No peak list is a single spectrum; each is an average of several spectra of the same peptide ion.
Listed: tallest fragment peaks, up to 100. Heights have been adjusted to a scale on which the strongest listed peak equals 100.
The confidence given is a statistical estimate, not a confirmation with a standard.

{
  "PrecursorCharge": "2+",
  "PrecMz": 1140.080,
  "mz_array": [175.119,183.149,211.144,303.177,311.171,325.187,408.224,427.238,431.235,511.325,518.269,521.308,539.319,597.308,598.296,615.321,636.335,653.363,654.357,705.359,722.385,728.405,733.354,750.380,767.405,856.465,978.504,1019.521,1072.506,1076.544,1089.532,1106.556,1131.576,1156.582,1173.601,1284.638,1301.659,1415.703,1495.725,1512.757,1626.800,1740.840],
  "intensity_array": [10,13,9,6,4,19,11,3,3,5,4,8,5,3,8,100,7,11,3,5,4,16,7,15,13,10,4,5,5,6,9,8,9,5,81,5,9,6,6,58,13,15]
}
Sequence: PINTLNNPNQPGYQIPSQQR
Est. probability: 0.99
Mods: none | Share of listed intensity explained: 95% | Organism: Escherichia coli | Order taken from the database: P1-I2, T4-L5
What each peak is:
175.119 y1
183.149 a2
211.144 b2
303.177 y2
325.187 b3
408.224 b4-H2O
431.235 y3
511.325 a5
518.269 y4
521.308 b5-H2O
539.319 b5
597.308 y5-H2O
598.296 y5-NH3
615.321 y5
636.335 b6-NH3
653.363 b6
654.357 b6 M+1
728.405 y6
750.380 b7-NH3
767.405 b7
856.465 y7
978.504 b9
1019.521 y8
1076.544 y9
1089.532 b10-NH3
1106.556 b10
1131.576 precursor-NH3^2
1156.582 y10-NH3
1173.601 y10
1284.638 y11-NH3
1301.659 y11
1415.703 y12
1495.725 y13-NH3
1512.757 y13
1626.800 y14
1740.840 y15

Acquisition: This sample is of Escherichia coli origin. Peptides were fragmented with HCD.